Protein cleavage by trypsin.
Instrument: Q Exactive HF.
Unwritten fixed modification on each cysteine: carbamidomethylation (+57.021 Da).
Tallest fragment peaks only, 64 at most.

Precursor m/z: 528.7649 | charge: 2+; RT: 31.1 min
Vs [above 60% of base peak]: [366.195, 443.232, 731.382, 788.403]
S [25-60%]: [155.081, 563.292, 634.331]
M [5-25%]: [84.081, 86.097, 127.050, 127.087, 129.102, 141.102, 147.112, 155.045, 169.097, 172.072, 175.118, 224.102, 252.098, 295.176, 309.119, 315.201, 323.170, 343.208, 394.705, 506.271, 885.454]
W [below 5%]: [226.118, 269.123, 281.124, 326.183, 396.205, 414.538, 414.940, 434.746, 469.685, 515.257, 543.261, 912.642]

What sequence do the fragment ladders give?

Precursor m/z 528.7649, charge 2+, neutral mass 1055.515 Da.

Stepping through the y ions from the C-terminus, beginning from water plus a proton (19.018):
y1 175.118: +156.100 = R
y3 343.208: +168.090 = a gap that could be A + P
y4 506.271: +163.063 = Y
y5 563.292: +57.021 = G
y6 634.331: +71.039 = A
y7 731.382: +97.051 = P
y8 788.403: +57.021 = G
y9 885.454: +97.051 = P
Last y -> MH+ (whole peptide): 171.07 = a gap that could be G + N

b series from the N-terminal end, starting value H+ (1.007):
b2 172.072: +171.065 = a gap that could be G + N
b3 269.123: +97.051 = P

That gives [gap 171.065]PGPAGY[gap 168.090]R; these steps do not settle the rest.

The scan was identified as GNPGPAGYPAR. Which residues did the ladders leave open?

GN weighs 171.064, for the gap of 171.065.
PA weighs 168.090, for the gap of 168.090.
Total: 1055.515 Da calculated, 1055.515 Da from the precursor.

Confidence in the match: 0.99
Peak identities: y1 (175.118); y3 (343.208); y4 (506.271); y5 (563.292); y6 (634.331); y7 (731.382); y7++ (366.195); y8 (788.403); y8++ (394.705); y9 (885.454); y9++ (443.232); b2 (172.072); b3 (269.123); y3-NH3 (326.183); b2-NH3 (155.045); b3-NH3 (252.098); b4-NH3 (309.119); internal-PG-CO (127.087); internal-PA-CO (141.102); internal-PG (155.081); internal-PA (169.097); internal-GPA (226.118); internal-PGPA (323.170)